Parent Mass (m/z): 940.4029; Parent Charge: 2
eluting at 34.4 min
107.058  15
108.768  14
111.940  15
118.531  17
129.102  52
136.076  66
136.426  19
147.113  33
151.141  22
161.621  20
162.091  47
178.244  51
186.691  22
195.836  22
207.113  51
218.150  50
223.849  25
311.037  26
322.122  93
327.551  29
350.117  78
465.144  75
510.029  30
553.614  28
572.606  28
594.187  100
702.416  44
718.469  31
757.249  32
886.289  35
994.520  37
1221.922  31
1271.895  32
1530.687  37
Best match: [+26.0157]-YC[+57.0215]DEYEYEKNEIAK, 85% or none of these, 15%
Theoretical neutral mass: 1878.7982 Da
Share of listed intensity explained: 60%
Order not fixed by the main ion series: Y1-C2, Y7-E8, K9-I12
Explained peaks: 594.187 b4, 322.122 a2, 350.117 b2, 465.144 b3, 136.076 immonium Y, 129.102 y1-18, 218.150 y2, 162.091 a1, 702.416 y6, 994.520 y8, 1530.687 y12, 886.289 b6, 147.113 y1, 757.249 b5

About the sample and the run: The sample was prepared from Prevotella intermedia ATCC 25611 = DSM 20706. Sample details: strain: ATCC 25611; medium: brain-heart infusion and tryptic soy broth with hemin, vitamin K and cysteine; time: 24 h growth. Enzyme: trypsin. Instrument | Orbitrap Fusion Lumos.